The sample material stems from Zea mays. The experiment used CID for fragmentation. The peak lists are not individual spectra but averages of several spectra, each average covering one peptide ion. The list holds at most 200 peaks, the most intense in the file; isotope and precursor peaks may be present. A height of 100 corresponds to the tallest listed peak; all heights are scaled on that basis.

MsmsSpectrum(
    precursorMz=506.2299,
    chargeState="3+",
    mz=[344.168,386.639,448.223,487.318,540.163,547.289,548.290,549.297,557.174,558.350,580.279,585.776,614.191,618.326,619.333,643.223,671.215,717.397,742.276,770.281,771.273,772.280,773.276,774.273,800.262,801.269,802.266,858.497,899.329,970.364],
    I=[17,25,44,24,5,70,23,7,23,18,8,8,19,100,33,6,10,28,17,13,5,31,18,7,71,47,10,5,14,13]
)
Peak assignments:
y3: 448.223
y4: 547.289
y5: 618.326
y6: 717.397
b5: 557.174
b6: 614.191
b7: 800.262
b8: 899.329
b9: 970.364
y2-NH3: 344.168
a7: 772.280
y4+i: 548.290
y4+2i: 549.297
y5+i: 619.333
a7+i: 773.276
a7+2i: 774.273
b7+i: 801.269
b7+2i: 802.266
Possible peptides:
1) C(+57.02)GDHSGWVAVSWR | near certain, 99%
Chemical formula: C66H93N21O19S | Bonds covered: 6 of 12